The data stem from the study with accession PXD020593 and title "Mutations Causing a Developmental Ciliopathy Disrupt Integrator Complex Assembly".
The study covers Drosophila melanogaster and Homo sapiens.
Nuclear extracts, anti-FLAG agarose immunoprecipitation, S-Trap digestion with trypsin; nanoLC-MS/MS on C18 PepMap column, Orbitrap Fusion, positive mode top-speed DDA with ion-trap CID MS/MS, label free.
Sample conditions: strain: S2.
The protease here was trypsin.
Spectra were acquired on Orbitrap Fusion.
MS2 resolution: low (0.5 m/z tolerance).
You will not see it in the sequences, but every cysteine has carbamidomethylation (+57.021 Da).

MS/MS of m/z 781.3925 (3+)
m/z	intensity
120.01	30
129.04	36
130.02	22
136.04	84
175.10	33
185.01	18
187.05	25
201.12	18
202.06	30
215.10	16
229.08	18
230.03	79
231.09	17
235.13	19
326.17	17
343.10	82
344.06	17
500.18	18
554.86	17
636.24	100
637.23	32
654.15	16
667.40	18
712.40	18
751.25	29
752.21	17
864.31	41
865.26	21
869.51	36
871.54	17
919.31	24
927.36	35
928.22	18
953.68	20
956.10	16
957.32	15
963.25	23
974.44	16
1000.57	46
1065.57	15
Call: NDIYVSNITEETVLDPNHLR (confidence 90%)
Mods: none; Chemical formula: C101H160N28O36; Calculated mass: 2341.1550 Da; Precursor mass error: +0.3 ppm; Species: Drosophila melanogaster
Fragment annotation:
* 136.04 = Imm-Y
* 175.10 = y1
* 202.06 = a2
* 230.03 = b2
* 326.17 = b3-17
* 343.10 = b3
* 636.24 = y5
* 637.23 = y5 isotope
* 667.40 = y17(3+)
* 712.40 = y12(2+)
* 751.25 = y6
* 752.21 = y6 isotope
* 864.31 = y7
* 865.26 = y7 isotope
* 869.51 = y15(2+)
* 919.31 = b8
* 963.25 = y8
* 1000.57 = y17(2+)